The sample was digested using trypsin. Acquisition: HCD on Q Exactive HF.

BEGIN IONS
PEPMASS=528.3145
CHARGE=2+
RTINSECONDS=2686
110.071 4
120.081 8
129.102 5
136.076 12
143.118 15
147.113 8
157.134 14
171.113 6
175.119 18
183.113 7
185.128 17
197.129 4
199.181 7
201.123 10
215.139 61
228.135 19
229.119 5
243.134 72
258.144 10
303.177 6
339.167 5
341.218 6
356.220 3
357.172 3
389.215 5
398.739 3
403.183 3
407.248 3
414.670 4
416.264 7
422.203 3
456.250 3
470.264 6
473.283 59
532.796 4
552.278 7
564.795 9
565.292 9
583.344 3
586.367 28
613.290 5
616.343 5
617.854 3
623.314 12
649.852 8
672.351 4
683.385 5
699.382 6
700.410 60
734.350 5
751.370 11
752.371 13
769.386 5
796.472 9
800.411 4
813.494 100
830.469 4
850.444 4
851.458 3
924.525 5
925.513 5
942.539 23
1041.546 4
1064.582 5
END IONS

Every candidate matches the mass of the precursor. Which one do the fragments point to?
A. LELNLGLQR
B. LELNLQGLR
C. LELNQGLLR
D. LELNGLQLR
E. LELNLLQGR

A; LELNLGLQR.

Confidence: secure
Assigned peaks:
- 143.118: int LG-CO
- 171.113: int LG
- 175.119: y1
- 215.139: a2
- 228.135: int LN
- 243.134: b2
- 303.177: y2
- 341.218: int LNL
- 356.220: b3
- 398.739: y7-NH3(2+)
- 407.248: y7(2+)
- 416.264: y3
- 470.264: b4
- 473.283: y4
- 583.344: b5
- 586.367: y5
- 683.385: y6-NH3
- 700.410: y6
- 796.472: y7-NH3
- 813.494: y7
- 924.525: y8-H2O
- 925.513: y8-NH3
- 942.539: y8
Likely also present: EVSSVEVVQAYVDR, charge 3, m/z 527.27; its peaks: b2 229.119, y3 389.215, b4 403.183, y4 552.278, y5 623.314, y6 751.370, y7 850.444